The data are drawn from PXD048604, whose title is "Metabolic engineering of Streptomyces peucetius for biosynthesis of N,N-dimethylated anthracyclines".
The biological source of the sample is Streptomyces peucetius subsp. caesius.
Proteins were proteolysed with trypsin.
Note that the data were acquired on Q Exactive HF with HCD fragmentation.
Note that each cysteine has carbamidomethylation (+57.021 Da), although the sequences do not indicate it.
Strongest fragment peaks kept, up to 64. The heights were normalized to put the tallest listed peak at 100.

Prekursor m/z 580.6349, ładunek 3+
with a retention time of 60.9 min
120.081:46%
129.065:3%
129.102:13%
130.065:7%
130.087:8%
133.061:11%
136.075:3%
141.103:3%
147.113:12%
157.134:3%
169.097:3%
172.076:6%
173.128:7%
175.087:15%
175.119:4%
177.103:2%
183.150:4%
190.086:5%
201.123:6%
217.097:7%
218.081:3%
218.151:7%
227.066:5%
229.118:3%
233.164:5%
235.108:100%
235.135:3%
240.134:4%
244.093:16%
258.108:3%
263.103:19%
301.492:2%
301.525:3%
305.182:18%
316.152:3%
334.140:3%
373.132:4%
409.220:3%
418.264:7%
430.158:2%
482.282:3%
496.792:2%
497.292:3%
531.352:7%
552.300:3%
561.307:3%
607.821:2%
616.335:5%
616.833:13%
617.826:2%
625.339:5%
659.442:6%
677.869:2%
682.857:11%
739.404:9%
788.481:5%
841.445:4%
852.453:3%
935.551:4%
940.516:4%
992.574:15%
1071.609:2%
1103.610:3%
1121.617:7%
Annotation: 147.113: y1 +K, 218.151: y2 +A, 305.182: y3 +S, 418.264: y4 +L, 531.352: y5 +L, 659.442: y6 +K, 788.481: y7 +E, 935.551: y8 +F, 992.574: y9 +G, 496.792: y9^2+, 1121.617: y10 +E, 561.307: y10^2+, 625.339: y11^2+ +Q, 682.857: y12^2+ +D, 739.404: y13^2+ +I, 263.103: b2 +DF, 129.102: y1-H2O, 130.087: y1-NH3, 201.123: y2-NH3, 1103.610: y10-H2O, 552.300: y10-H2O^2+, 616.335: y11-H2O^2+, 616.833: y11-NH3^2+, 235.108: a2, 229.118: int(ID), 244.093: int(DQ), 258.108: int(QE), 334.140: int(EGF), 373.132: int(DQE), 430.158: int(DQEG), 120.081: imm(F), 497.292: y9^2+ isotope
Putative peptide: DFIDQEGFEKLLSAK - confident
Modifications: none
Mass error: +2.9 ppm
Matched intensity: 73%
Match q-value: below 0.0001
Protein match: Sulfurtransferase (OGH68_16885, A0ABY6I7M7)
Protein positions: 58-72
Neutral mass: 1738.883 Da
Stretches of unproven order: D1-F2